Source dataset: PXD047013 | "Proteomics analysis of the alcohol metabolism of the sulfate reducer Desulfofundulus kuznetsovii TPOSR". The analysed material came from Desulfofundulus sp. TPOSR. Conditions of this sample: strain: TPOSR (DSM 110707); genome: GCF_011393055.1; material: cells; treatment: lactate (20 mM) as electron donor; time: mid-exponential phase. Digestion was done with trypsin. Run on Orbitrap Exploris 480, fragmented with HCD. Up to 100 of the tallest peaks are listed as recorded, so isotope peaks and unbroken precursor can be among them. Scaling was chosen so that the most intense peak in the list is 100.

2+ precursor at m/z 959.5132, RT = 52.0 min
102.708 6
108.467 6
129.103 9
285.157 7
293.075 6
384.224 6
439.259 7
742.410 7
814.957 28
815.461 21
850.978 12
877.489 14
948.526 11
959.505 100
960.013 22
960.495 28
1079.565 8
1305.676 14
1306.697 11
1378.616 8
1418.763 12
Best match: SMAPIIDELAAEFAGRVK
Estimated probability: 90%
Competing matches: none found
Formula: C85H140N22O26S
Calculated mass: 1917.0030 Da
Precursor error: +4.6 ppm
Share of listed intensity explained: 69%
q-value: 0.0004
Source protein: Thioredoxin (SAMN02745219_02270, A0A1M6ICE5)
Neutral mass: 1917.012 Da
Identified fragments:
* 877.49 = y8
* 948.53 = y9
* 1305.68 = y12
* 1418.76 = y13
* 814.96 = y15++
* 129.10 = y1-H2O
* 959.51 = p++
* 439.26 = internal PIID
* 815.46 = y15++ isotope
* 960.01 = p++ isotope